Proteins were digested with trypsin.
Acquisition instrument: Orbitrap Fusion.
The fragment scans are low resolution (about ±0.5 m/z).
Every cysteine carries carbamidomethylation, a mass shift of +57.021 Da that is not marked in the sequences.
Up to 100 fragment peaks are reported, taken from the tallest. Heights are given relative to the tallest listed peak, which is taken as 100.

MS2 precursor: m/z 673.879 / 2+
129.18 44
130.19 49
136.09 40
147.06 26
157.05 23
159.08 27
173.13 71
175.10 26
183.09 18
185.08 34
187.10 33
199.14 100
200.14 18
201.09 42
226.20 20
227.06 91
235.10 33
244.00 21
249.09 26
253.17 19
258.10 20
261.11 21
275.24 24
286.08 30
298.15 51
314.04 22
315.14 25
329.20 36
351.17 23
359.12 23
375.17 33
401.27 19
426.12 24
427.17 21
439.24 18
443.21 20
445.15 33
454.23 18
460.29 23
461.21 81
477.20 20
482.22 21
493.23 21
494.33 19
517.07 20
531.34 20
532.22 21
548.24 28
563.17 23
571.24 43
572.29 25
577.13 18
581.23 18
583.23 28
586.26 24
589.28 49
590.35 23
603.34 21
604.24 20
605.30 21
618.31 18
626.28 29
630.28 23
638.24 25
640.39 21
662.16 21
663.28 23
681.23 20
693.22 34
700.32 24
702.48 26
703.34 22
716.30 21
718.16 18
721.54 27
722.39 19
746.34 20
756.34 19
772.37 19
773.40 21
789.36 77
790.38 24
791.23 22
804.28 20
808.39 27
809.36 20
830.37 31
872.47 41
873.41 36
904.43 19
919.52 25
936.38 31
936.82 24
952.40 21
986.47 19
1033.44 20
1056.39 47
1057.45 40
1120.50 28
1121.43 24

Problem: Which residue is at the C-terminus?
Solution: K, lysine.

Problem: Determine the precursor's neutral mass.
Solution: From (m/z − 1.00728) × 2 we get 1345.743 Da.

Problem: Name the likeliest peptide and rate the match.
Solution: LLALM[+15.9949]SLQWQK (prob. 99%)

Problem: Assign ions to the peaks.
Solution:
147.06 → y1
159.08 → imm W
199.14 → a2
227.06 → b2
258.10 → y2-NH3
275.24 → y2
298.15 → b3
443.21 → y3-H2O
461.21 → y3
571.24 → y4-H2O
589.28 → y4
590.35 → y4 isotope
702.48 → y5
772.37 → y6-NH3
789.36 → y6
790.38 → y6 isotope
936.38 → y7
1120.50 → y9
1121.43 → y9 isotope

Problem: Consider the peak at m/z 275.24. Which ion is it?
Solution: You are looking at y2 at m/z 275.24, which corresponds to the last 2 residues (QK), charge 1+.

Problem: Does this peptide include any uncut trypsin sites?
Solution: The peptide contains none.

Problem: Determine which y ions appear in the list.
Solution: y1, y2, y3, y4, y5, y6, y7 and y9.

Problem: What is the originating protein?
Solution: Putative GAF sensor protein (Tery_3971, Q10XM8), residues 275 to 285.